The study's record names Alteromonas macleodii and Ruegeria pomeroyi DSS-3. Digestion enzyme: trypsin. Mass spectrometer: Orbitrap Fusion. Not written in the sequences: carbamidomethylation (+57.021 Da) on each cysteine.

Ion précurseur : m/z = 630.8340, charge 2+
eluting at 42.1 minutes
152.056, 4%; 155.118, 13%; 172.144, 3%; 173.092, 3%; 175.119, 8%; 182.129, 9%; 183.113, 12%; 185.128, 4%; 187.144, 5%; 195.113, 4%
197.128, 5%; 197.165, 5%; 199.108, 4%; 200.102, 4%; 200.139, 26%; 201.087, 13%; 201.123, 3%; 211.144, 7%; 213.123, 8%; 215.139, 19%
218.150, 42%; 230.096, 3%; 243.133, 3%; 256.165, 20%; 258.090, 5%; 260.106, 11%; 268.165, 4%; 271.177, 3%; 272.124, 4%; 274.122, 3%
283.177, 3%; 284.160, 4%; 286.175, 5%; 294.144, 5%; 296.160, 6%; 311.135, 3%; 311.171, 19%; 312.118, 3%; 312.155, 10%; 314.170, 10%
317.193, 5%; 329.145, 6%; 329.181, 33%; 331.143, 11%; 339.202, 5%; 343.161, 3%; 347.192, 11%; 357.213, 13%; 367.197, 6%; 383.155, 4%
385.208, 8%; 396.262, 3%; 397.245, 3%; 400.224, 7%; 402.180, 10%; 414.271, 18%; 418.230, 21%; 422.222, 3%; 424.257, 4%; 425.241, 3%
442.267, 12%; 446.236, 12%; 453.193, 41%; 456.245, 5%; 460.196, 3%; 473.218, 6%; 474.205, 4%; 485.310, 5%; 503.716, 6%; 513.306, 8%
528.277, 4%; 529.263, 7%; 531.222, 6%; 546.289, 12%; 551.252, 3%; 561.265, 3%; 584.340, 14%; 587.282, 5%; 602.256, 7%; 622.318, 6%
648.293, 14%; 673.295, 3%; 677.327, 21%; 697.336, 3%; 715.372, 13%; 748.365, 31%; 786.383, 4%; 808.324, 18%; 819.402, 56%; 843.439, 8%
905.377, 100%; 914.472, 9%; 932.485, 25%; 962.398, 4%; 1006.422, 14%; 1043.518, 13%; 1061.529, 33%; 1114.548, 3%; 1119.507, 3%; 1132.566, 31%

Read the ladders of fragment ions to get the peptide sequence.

Precursor m/z 630.8340 at 2+ works out to 1259.653 Da neutral mass.

y ions: C-terminus first, starting mass water plus a proton (19.018):
y2 218.150: +199.132 = a gap that may be A + K (this step gives no order)
y3 347.192: +129.042 = E
y4 418.230: +71.038 = A
y5 546.289: +128.059 = Q
y6 677.327: +131.038 = M
y7 748.365: +71.038 = A
y8 819.402: +71.037 = A
y9 932.485: +113.083 = L/I
y10 1061.529: +129.044 = E
y11 1132.566: +71.037 = A
Gap between the last y ion and the whole peptide (MH+): 128.09 = K

b series read N-terminus first; origin at a proton (1.007):
b2 200.139: +199.132 = a gap that may be A + K (this step gives no order)
b3 329.181: +129.042 = E
b4 442.267: +113.086 = L/I
b5 513.306: +71.039 = A
b6 584.340: +71.034 = A
b8 843.439: +259.099 = a gap that may be C(+57.02) + V, or M + Q (this step gives no order)
b9 914.472: +71.033 = A
b10 1043.518: +129.046 = E
b11 1114.548: +71.030 = A
From: last b ion; to: whole peptide (MH+ - H2O); difference: 128.10 = K

Assigned peptide KAEIAAMQAEAK, theoretical mass 1259.654 Da. Note that the steps do not separate L from I.

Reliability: 99%
Interpreted peaks: a2 at 172.144, AE-CO internal at 173.092, b2-H2O at 182.129, b2-NH3 at 183.113, IA internal at 185.128, QA internal at 200.102, b2 at 200.139, AE internal at 201.087, y2-NH3 at 201.123, EI-CO internal at 215.139, y2 at 218.150, EI internal at 243.133, MQ internal at 260.106, AEA internal at 272.124, AAM internal at 274.122, b6-NH3 2+ at 284.160, AEI-H2O internal at 296.160, QAE-H2O internal at 311.135, b3-H2O at 311.171, b3-NH3 at 312.155, AEI internal at 314.170, QAE internal at 329.145, b3 at 329.181, AMQ internal at 331.143, y3 at 347.192, AEIA internal at 385.208, AAMQ internal at 402.180, a4 at 414.271, y4 at 418.230, b8 2+ at 422.222, b4-H2O at 424.257, b4-NH3 at 425.241, b4 at 442.267, a5 at 485.310, b5 at 513.306, y5-H2O at 528.277, y5-NH3 at 529.263, y5 at 546.289, b6 at 584.340, p-NH3 2+ at 622.318, y6 at 677.327, y7 at 748.365, y8 at 819.402, b8 at 843.439, b9 at 914.472, y9 at 932.485, b10 at 1043.518, y10 at 1061.529, b11 at 1114.548, y11 at 1132.566
Probably mixed in: AALTPCSDEAAR (2+), giving y1 at 175.119, b3 at 256.165, y3 at 317.193, b4 at 357.213, y4 at 446.236, y5 at 561.265, y6 at 648.293, y7 at 808.324, y8 at 905.377, y9 at 1006.422, y10 at 1119.507